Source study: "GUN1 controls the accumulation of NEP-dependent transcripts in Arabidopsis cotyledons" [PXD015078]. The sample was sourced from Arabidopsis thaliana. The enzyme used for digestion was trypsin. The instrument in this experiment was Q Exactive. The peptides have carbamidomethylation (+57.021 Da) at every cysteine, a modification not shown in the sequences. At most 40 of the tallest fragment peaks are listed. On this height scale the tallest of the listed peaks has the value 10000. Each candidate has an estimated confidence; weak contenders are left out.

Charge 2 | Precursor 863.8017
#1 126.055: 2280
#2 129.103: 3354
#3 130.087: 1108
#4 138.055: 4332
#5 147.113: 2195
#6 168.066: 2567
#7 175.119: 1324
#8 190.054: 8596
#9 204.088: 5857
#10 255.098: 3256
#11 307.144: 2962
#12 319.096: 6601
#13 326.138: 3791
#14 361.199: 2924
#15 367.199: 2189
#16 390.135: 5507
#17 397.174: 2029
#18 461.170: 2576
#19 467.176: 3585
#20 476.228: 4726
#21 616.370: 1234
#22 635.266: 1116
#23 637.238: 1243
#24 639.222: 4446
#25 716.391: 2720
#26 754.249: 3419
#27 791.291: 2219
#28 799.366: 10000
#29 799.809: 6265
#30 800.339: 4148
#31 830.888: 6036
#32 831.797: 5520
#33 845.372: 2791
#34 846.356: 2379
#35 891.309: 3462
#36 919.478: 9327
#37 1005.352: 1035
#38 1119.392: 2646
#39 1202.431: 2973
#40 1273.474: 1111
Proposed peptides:
- [+42.0106]-M[+15.9949]EAAM[+15.9949]NNHDGDCCK | secure
Modified residues: acetylation on the N-terminus, oxidation on M1 and oxidation on M5 | Elemental formula: C63H99N21O28S4 | Calculated monoisotopic mass: 1725.5851 Da | Error: +2.2 ppm | Share of listed intensity explained: 46% | Cleavages seen: 12 of 13 | Observed mass: 1725.589 Da | Order taken from the database: G10-D11
Assigned peaks:
#1 126.055: 2280 = ?
#2 129.103: 3354 = y1-H2O+
#3 130.087: 1108 = y1-NH3+
#4 138.055: 4332 = ?
#5 147.113: 2195 = y1+
#6 168.066: 2567 = ?
#7 175.119: 1324 = ?
#8 190.054: 8596 = b1+
#9 204.088: 5857 = ?
#10 255.098: 3256 = b2-CH4SO+
#11 307.144: 2962 = y2+
#12 319.096: 6601 = b2+
#13 326.138: 3791 = ?
#14 361.199: 2924 = ?
#15 367.199: 2189 = ?
#16 390.135: 5507 = b3+
#17 397.174: 2029 = b4-CH4SO+
#18 461.170: 2576 = b4+
#19 467.176: 3585 = y3+
#20 476.228: 4726 = ?
#21 616.370: 1234 = ?
#22 635.266: 1116 = ?
#23 637.238: 1243 = ?
#24 639.222: 4446 = y5+
#25 716.391: 2720 = ?
#26 754.249: 3419 = y6+
#27 791.291: 2219 = ?
#28 799.366: 10000 = ?
#29 799.809: 6265 = ?
#30 800.339: 4148 = ?
#31 830.888: 6036 = ?
#32 831.797: 5520 = p-CH4SO++
#33 845.372: 2791 = ?
#34 846.356: 2379 = ?
#35 891.309: 3462 = y7+
#36 919.478: 9327 = ?
#37 1005.352: 1035 = y8+
#38 1119.392: 2646 = y9+
#39 1202.431: 2973 = y10-CH4SO+
#40 1273.474: 1111 = y11-CH4SO+